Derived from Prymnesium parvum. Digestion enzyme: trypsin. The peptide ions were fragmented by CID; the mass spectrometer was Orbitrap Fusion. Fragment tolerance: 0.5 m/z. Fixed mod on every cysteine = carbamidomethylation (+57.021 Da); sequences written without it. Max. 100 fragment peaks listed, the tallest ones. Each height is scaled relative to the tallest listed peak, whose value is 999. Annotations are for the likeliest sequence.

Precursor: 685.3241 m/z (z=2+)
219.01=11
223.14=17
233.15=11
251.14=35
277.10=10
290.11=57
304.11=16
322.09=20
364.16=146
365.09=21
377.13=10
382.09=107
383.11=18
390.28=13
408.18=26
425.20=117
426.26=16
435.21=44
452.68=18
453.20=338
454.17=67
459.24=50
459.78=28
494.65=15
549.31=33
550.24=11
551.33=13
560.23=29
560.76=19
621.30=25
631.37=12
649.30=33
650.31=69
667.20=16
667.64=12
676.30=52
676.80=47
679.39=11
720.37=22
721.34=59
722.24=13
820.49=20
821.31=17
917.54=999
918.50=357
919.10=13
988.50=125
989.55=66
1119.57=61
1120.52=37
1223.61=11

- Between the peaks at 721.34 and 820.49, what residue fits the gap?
  The gap is 99.15, which matches valine (V), residue mass 99.07.

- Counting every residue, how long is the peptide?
  Its length is 12 residues.

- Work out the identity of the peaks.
  * 223.14 = a2
* 251.14 = b2
* 364.16 = b3-18
* 382.09 = b3
* 383.11 = b3 M+1
* 425.20 = a4
* 435.21 = b4-18
* 453.20 = b4
* 454.17 = b4 M+1
* 459.24 = y8^2
* 549.31 = y4
* 560.23 = y10^2
* 621.30 = a6
* 649.30 = b6
* 650.31 = y5
* 676.30 = precursor-18^2
* 720.37 = b7
* 721.34 = y6
* 722.24 = y6 M+1
* 820.49 = y7
* 917.54 = y8
* 918.50 = y8 M+1
* 988.50 = y9
* 989.55 = y9 M+1
* 1119.57 = y10
* 1120.52 = y10 M+1

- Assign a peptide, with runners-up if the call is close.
  * YSMAPVATCLEK 0.99

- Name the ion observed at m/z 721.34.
  The peak at m/z 721.34 comes from y6, that is, the last 6 residues (ATCLEK), charge 1+.

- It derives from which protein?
  Phosphoglycerate kinase (AB1Y20_015805, A0AB34K1V0), residues 78 to 89.